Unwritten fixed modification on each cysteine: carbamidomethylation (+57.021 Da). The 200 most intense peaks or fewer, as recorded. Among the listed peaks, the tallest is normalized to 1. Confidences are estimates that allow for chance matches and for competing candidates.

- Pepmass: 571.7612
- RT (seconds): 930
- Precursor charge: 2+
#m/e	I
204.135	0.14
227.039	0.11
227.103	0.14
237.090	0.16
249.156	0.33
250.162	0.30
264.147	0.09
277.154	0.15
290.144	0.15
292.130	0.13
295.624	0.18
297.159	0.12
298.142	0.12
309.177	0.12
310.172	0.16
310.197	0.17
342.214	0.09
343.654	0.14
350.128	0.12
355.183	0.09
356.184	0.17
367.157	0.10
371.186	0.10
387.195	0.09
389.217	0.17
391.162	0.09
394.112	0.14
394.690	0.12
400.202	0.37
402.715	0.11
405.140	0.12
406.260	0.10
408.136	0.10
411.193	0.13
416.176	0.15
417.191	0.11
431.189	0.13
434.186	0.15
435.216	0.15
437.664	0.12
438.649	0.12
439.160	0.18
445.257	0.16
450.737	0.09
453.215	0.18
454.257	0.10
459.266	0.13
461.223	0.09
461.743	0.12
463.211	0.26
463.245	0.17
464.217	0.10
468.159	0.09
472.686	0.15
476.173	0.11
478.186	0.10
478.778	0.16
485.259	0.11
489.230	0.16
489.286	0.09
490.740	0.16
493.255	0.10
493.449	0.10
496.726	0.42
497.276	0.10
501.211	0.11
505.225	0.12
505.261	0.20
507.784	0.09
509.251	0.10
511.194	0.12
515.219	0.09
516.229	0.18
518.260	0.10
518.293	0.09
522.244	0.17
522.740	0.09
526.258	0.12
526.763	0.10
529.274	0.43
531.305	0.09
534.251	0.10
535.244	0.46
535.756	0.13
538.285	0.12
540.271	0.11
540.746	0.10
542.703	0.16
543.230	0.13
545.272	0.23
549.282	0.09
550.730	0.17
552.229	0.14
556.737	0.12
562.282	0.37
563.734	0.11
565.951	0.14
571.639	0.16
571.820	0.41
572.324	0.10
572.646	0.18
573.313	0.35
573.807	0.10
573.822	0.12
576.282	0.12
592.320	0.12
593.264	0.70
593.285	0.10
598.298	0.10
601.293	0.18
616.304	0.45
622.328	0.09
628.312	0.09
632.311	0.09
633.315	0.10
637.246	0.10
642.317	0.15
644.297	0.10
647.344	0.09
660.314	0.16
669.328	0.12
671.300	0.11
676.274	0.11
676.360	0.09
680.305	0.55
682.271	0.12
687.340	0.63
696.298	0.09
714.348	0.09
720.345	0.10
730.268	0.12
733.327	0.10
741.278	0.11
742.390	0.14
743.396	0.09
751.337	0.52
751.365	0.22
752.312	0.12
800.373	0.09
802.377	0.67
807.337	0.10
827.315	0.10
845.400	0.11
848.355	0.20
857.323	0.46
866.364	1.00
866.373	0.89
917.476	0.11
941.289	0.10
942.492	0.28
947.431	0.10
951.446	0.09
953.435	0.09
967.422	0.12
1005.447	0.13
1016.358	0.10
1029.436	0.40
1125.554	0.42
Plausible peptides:
- LYDASGM(ox)VDR - 0.99
PTMs: oxidation on M7 | Elemental formula: C47H75N13O18S | Theoretical neutral mass: 1141.5074 Da | Precursor error: +0.4 ppm | Bonds covered: 7 of 9 | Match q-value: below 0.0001 | Source protein: Peptidase, M24 family (BruAb1_1520, Q57BY6) | Position in protein: 139-148
Assigned peaks:
- 249.156: a2
- 277.154: b2
- 290.144: y2
- 389.217: y3
- 391.162: SGM(ox)V internal
- 463.211: b4
- 464.217: b4+i
- 515.219: y9(2+)
- 529.274: y5-CH4SO
- 593.264: y5
- 616.304: y6-CH4SO
- 680.305: y6
- 687.340: y7-CH4SO
- 733.327: y7-H2O
- 751.337: y7
- 848.355: y8-H2O
- 866.364: y8
- 1029.436: y9

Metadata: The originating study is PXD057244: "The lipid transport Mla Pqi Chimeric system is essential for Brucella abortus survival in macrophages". In terms of species, the sample is from Brucella abortus. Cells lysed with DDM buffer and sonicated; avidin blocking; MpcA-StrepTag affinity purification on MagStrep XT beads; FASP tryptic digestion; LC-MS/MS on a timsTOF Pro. Recorded for this sample: material: cell lysate; extract: Strep-tag affinity pull-down of MpcA (MagStrep XT beads). The peptides result from digestion with trypsin. Spectrometer: timsTOF Pro.